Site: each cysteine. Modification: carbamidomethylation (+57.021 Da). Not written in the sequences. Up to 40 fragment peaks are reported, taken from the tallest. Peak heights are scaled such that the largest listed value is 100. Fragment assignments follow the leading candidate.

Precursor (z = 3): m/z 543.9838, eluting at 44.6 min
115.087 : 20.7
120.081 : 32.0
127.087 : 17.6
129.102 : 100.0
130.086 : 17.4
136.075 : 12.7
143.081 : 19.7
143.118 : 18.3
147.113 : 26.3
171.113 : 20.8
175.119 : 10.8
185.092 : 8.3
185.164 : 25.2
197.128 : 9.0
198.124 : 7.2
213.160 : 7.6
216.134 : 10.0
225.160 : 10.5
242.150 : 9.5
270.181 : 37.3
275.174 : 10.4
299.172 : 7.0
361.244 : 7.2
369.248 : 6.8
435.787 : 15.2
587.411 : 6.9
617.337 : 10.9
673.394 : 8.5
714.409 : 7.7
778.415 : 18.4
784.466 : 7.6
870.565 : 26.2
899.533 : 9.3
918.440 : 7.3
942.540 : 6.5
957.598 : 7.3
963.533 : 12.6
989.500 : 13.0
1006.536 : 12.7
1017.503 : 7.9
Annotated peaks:
| m/z | ion |
|---|---|
| 147.113 | y1 |
| 778.415 | y7 |
| 1006.536 | y9 |
| 143.081 | b2 |
| 242.150 | b3 |
| 299.172 | b4 |
| 129.102 | y1-18 |
| 130.086 | y1-17 |
| 942.540 | y9-64 |
| 989.500 | y9-17 |
| 115.087 | a2 |
| 270.181 | internal VGI |
| 369.248 | internal VGIV |
Top hit: AAVGIVIGK(carb)GGEM(ox)IKK - 35%
Precursor neutral mass: 1628.930 Da

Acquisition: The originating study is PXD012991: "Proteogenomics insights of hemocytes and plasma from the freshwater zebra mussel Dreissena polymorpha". The sample comes from Dreissena polymorpha. The digest was prepared with trypsin. Mass spectrometer used: Q Exactive.